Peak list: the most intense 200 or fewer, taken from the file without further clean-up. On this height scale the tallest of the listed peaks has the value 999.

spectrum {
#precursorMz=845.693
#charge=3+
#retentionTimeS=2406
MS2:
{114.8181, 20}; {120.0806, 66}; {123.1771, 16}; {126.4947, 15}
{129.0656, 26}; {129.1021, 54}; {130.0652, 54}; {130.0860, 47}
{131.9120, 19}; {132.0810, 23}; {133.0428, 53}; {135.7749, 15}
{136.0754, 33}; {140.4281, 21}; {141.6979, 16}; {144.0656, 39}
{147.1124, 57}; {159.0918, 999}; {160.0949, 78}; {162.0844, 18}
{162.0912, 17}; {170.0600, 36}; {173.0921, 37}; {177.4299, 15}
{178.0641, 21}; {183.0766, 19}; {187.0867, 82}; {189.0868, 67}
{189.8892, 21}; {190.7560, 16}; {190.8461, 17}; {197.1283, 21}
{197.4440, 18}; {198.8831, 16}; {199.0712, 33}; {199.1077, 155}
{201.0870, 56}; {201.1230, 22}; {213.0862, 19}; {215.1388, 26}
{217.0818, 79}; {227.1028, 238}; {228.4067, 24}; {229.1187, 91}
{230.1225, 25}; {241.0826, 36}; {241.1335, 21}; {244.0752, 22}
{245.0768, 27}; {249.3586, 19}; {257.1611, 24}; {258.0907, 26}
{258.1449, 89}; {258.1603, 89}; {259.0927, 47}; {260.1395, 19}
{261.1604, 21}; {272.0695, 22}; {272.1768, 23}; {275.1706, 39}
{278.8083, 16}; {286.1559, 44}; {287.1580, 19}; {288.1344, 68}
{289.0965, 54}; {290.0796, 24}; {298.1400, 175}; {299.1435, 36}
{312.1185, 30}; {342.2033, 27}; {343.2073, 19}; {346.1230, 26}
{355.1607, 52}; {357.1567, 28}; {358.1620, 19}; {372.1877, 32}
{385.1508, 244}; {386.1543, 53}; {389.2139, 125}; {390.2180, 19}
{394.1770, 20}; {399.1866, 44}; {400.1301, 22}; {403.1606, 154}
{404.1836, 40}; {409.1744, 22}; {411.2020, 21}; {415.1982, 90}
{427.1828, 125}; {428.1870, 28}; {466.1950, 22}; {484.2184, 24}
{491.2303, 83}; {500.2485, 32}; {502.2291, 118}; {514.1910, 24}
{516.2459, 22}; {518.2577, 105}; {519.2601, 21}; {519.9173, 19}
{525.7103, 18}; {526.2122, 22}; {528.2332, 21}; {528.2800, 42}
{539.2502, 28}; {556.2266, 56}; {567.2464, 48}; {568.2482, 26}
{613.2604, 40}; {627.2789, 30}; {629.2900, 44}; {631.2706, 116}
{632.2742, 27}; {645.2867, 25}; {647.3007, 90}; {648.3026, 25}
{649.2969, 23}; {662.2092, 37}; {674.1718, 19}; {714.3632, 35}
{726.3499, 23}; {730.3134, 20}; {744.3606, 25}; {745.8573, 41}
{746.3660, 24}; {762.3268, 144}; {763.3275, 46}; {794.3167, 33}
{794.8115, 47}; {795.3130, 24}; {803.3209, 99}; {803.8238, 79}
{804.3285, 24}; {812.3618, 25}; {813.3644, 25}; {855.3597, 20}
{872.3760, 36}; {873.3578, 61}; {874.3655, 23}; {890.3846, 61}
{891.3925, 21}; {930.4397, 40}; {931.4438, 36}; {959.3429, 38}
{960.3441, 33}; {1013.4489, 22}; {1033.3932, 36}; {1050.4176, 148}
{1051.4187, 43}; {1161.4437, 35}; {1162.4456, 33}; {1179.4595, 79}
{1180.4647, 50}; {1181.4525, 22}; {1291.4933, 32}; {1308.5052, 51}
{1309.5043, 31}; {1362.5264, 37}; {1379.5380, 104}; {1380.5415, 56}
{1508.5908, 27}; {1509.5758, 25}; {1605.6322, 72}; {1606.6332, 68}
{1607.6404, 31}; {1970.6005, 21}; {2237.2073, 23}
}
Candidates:
  DTWVELWPEAEEC[+57.0215]QDEENQK (confidence 99%)
Modified residues: carbamidomethylation on C13
Formula: C108H155N27O42S
Protein's organism: Bos taurus
Measured neutral mass: 2534.057 Da
Order taken from the database: D1-T2
Peaks accounted for: y1 +K at 147.11, y2 +Q at 275.17, y3 +N at 389.21, y4 +E at 518.26, y5 +E at 647.30, y6 +D at 762.33, y7 +Q at 890.38, y8 +C[+57.0215] at 1050.42, y8++ at 525.71, y9 +E at 1179.46, y10 +E at 1308.51, y11 +A at 1379.54, y12 +E at 1508.59, y13 +P at 1605.63, y13++ at 803.32, b2 +DT at 217.08, b3 +W at 403.16, b4 +V at 502.23, b5 +E at 631.27, b6 +L at 744.36, b7 +W at 930.44, y1-H2O at 129.10, y1-NH3 at 130.09, y2-H2O at 257.16, y2-NH3 at 258.14, y3-NH3 at 372.19, y4-H2O at 500.25, y5-H2O at 629.29, y7-H2O at 872.38, y7-NH3 at 873.36, y8-NH3 at 1033.39, y9-H2O at 1161.44, y13-H2O++ at 794.32, y13-NH3++ at 794.81, b2-H2O at 199.07, b3-H2O at 385.15, b4-H2O at 484.22, b5-H2O at 613.26, b6-H2O at 726.35, a2 at 189.09, internal-EA-CO at 173.09, internal-EA-H2O at 183.08, internal-PE-CO at 199.11, internal-EA at 201.09, internal-VE-CO at 201.12, internal-PE at 227.10, internal-VE at 229.12, internal-EE-H2O at 241.08, internal-DE at 245.08, internal-WV-CO at 258.16, internal-EE at 259.09, internal-TW-CO at 260.14, internal-EC[+57.0215]-H2O at 272.07, internal-WV at 286.16, internal-TW at 288.13, internal-C[+57.0215]Q at 289.10, internal-EC[+57.0215] at 290.08, internal-PEA at 298.14, internal-VEL at 342.20, internal-WVE at 415.20, internal-PEAE at 427.18, internal-TWVE at 516.25, internal-WVEL at 528.28, internal-PEAEE at 556.23, C(cam) immonium at 133.04, W immonium at 159.09, W immonium isotope at 160.09, internal-VE isotope at 230.12, internal-WV isotope at 287.16, internal-PEA isotope at 299.14, b3-H2O isotope at 386.15, y3 isotope at 390.22, internal-PEAE isotope at 428.19, y4 isotope at 519.26, y8++ isotope at 526.21, b5 isotope at 632.27, y5 isotope at 648.30, y6 isotope at 763.33, y13-NH3++ isotope at 795.31, y13++ isotope at 803.82, y13++ 2nd isotope at 804.33, y7-NH3 isotope at 874.37, y7 isotope at 891.39, b7 isotope at 931.44, y8 isotope at 1051.42, y9-H2O isotope at 1162.45, y9 isotope at 1180.46, y10 isotope at 1309.50, y11 isotope at 1380.54, y13 isotope at 1606.63, y13 2nd isotope at 1607.64

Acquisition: Digest: trypsin. Data acquired on Q Exactive.